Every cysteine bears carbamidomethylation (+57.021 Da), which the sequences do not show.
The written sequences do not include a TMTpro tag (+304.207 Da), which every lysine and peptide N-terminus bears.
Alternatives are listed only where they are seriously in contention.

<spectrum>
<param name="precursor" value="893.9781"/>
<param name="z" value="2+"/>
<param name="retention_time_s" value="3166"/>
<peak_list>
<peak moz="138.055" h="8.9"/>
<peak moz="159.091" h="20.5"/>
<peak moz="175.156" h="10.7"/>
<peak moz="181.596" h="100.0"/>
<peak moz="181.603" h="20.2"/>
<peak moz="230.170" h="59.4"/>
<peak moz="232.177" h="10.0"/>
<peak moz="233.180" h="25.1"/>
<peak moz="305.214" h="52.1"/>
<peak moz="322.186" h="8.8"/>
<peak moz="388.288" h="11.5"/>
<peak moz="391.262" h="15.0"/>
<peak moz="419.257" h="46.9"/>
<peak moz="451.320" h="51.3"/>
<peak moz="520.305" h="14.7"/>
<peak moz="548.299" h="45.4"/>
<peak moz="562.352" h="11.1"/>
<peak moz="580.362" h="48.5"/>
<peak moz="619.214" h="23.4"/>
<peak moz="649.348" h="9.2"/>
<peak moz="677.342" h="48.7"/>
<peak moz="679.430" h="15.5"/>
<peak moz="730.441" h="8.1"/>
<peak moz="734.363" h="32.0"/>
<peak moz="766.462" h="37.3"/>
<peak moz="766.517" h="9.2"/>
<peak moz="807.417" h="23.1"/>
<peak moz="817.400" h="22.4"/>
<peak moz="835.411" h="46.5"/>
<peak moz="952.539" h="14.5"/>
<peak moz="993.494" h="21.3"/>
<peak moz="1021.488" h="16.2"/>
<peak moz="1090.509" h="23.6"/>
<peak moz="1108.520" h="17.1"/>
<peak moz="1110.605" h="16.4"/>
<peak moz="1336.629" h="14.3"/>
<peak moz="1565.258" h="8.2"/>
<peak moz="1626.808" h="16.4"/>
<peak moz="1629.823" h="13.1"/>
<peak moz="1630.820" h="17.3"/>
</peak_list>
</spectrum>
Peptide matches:
#1 NEEGTWSVEK (confidence 0.99)
Calculated mass: 1785.9394 Da; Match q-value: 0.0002; Species: Mus musculus; Observed mass: 1785.942 Da; Order not shown by the fragments: none
Annotated peaks: y(1) at 451.32 | y(2) at 580.36 | y(3) at 679.43 | y(4) at 766.46 | y(5) at 952.54 | y(7) at 1110.61 | b(1) at 419.26 | b(2) at 548.30 | b(3) at 677.34 | b(4) at 734.36 | b(5) at 835.41 | b(6) at 1021.49 | b(7) at 1108.52 | b(9) at 1336.63 | y(2)-H2O at 562.35 | b(5)-H2O at 817.40 | b(7)-H2O at 1090.51 | a(1) at 391.26 | a(2) at 520.31 | a(3) at 649.35 | a(5) at 807.42 | a(6) at 993.49 | imm. W at 159.09 | cleaved tag at 305.21

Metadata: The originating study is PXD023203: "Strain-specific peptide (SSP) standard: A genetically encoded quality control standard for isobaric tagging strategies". Origin (species): Mus musculus. A TMTpro 16-plex reference sample built from liver proteomes of eight genetically divergent mouse strains serves as a standard to measure reporter-ion interference, using peptides carrying strain-specific missense variants. The same mixed standard was injected in triplicate with three acquisition methods (high-resolution MS2, SPS-MS3, real-time-search MS3), each with and without FAIMS ion mobility. Mouse liver proteins digested with trypsin, peptides labelled with TMTpro 16-plex, pooled 1:1 across channels, C18 SPE; Orbitrap Eclipse LC-MS with hrMS2, SPS-MS3 or RTS-MS3 acquisition, with or without FAIMS. Peptides were generated by digestion with trypsin. Mass spectrometer Orbitrap Eclipse, fragmentation HCD.